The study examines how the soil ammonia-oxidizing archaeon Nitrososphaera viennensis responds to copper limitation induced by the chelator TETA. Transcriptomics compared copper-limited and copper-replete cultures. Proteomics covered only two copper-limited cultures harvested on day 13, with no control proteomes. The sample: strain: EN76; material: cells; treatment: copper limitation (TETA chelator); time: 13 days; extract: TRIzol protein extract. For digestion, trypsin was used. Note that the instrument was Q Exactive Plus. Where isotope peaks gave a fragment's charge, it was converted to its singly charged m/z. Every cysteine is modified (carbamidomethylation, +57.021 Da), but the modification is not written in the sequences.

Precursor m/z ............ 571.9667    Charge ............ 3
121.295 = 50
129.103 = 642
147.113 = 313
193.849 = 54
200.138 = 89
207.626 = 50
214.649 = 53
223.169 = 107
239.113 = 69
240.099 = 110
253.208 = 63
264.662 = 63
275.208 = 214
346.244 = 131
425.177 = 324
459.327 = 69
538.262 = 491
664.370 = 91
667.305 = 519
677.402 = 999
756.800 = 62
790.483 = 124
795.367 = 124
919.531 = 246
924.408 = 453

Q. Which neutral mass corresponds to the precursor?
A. Using (m/z − 1.00728) × 3, the mass is 1712.878 Da.

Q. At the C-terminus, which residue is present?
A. Residue: lysine (K).

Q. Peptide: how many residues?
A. 15 residues long.

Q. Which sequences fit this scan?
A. HTGEIEQELSMIAKK (almost certain, 99%)

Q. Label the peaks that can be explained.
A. y6 677.40, y1-H2O 129.10, b6 667.31, b5 538.26, b8 924.41, b4 425.18, y1 147.11, y8 919.53, y2 275.21, y3 346.24, y7 790.48, b7 795.37, int AK 200.14, b2 239.11, y4 459.33

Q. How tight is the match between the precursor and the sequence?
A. Theoretical m/z 571.9662; mass error +0.9 ppm.

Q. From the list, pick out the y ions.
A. y1, y2, y3, y4, y6, y7 and y8.